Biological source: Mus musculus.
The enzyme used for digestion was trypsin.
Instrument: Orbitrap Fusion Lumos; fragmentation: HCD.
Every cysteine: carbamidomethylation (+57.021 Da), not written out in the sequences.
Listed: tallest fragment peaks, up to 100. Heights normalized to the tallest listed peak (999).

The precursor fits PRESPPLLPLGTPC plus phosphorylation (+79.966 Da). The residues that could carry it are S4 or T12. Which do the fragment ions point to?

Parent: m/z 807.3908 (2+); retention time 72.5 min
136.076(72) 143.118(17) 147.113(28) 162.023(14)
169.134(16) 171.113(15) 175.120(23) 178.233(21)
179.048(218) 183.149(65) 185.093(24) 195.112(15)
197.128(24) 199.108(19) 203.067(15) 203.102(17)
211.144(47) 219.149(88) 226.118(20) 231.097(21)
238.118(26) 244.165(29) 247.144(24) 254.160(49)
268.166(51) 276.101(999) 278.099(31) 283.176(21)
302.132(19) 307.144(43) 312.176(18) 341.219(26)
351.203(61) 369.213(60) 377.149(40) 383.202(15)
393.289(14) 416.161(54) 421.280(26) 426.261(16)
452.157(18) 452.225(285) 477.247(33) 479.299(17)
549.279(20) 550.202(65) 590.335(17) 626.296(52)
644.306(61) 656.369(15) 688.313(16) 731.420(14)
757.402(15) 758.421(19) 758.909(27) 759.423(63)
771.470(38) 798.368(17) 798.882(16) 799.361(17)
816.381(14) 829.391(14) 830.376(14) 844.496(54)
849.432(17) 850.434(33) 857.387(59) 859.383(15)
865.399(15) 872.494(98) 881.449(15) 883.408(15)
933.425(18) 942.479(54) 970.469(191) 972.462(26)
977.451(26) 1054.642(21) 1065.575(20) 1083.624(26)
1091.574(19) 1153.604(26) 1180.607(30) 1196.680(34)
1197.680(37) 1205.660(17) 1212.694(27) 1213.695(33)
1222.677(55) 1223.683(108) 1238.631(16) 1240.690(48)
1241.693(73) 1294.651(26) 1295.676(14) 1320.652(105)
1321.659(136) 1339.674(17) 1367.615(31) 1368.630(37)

The answer is S4, corresponding to PRES[Phospho]PPLLPLGTPC. S4 fits b4 at 550.202, y6 at 644.306 and b8 at 970.469; the alternative, T12, fails to.

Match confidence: 0.99
Explained peaks:
mz,ion
179.048,y1
276.101,y2
377.149,y3
644.306,y6
757.402,y7
254.160,b2
383.202,b3
550.202,b4
857.387,b7
970.469,b8
1180.607,b10
416.161,y4-H2O
626.296,y6-H2O
452.225,b4-H3PO4
549.279,b5-H3PO4
759.423,b7-H3PO4
872.494,b8-H3PO4
1240.690,b12-H3PO4
1320.652,b12-H2O
1321.659,b12-NH3
829.391,a7
942.479,a8
798.882,p-NH3(2+)
143.118,int(LG-CO)
171.113,int(LG)
183.149,int(PL-CO)
195.112,int(PP)
199.108,int(TP)
211.144,int(PL)
268.166,int(PLG)
369.213,int(PLGT)
421.280,int(PPLL)